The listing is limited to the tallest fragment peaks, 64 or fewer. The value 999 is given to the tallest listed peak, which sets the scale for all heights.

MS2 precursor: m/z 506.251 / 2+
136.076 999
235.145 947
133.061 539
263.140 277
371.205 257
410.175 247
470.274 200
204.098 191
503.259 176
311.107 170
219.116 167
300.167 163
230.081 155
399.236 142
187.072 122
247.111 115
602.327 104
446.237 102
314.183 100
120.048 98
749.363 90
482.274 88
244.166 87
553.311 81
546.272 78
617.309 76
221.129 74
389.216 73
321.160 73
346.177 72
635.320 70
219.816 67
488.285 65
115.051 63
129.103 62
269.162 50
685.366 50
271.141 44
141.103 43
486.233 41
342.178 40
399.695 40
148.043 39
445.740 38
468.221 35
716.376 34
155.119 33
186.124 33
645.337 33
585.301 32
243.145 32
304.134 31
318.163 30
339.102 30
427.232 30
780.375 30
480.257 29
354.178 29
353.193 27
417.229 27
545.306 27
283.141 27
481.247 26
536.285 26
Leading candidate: VYM[Oxidation]VGK[GG]AN
Probability: 0.99
Modified residues: oxidation on M3 and a diglycine remnant of ubiquitin on K6 | Formula: C43H70N12O14S | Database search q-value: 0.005 | From protein: Renin receptor (ATP6AP2, O75787) | Protein positions: 134-141 | Species: Homo sapiens | Observed mass: 1010.487 Da | Cleavage: one end was not made by the enzyme
Fragment ions:
  115.051 y1-H2O+
  133.061 y1+
  136.076 immonium Y
  187.072 y2-NH3+
  204.098 y2+
  219.116 internal M[Oxidation]V-CO
  235.145 a2+
  247.111 internal M[Oxidation]V
  263.140 b2+
  300.167 internal GK[GG]
  304.134 internal M[Oxidation]VG
  311.107 internal YM[Oxidation]
  314.183 internal K[GG]A
  346.177 b3-CH4SO+
  371.205 internal GK[GG]A
  399.236 internal VGK[GG]
  410.175 b3+
  446.237 y3+
  470.274 internal VGK[GG]A
  486.233 y4-NH3+
  503.259 y4+
  546.272 internal M[Oxidation]VGK[GG]
  585.301 y5-NH3+
  602.327 y5+
  685.366 y6-CH4SO+
  749.363 y6+

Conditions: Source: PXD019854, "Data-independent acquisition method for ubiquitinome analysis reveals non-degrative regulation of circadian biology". organism=Homo sapiens. Lysis in SDC buffer, reduction/alkylation, trypsin/LysC digestion; basic reversed-phase fractionation into 96 fractions concatenated into pools; K-ε-GG antibody diGly enrichment; nanoLC (50 cm C18) on Q Exactive HF-X, DDA Top12 HCD for library. Recorded for this sample: strain: U2OS; material: cells; treatment: MG132 (proteasome inhibitor); dose: 10 µM; time: 4 h; medium: DMEM with 10% fetal bovine serum; extract: diGly (K-ε-GG) antibody enrichment; fraction: pool P1. The sample was digested using trypsin. Precursors were fragmented using HCD.